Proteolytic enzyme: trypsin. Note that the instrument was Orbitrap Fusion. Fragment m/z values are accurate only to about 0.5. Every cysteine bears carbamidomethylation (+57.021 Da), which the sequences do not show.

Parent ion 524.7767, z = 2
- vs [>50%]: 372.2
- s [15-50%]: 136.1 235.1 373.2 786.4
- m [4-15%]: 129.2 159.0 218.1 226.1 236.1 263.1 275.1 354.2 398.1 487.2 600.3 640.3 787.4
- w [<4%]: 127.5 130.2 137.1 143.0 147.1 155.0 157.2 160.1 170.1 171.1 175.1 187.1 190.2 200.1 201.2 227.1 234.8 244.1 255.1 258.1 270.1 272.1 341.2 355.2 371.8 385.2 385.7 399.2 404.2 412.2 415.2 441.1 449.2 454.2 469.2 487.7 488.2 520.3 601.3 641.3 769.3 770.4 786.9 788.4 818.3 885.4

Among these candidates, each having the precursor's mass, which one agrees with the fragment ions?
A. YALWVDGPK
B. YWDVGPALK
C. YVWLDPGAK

Choice C, YVWLDPGAK. b and y ions with a match: 5 for A, 2 for B and 11 for C.

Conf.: very strong, 99%
Labelled peaks: 147.1 = y1, 218.1 = y2, 275.1 = y3, 372.2 = y4, 487.2 = y5, 244.1 = y5^2, 600.3 = y6, 786.4 = y7, 263.1 = b2, 449.2 = b3, 129.2 = y1-18, 200.1 = y2-18, 354.2 = y4-18, 769.3 = y7-17, 235.1 = a2, 159.0 = Imm-W, 373.2 = y4 M+1, 601.3 = y6 M+1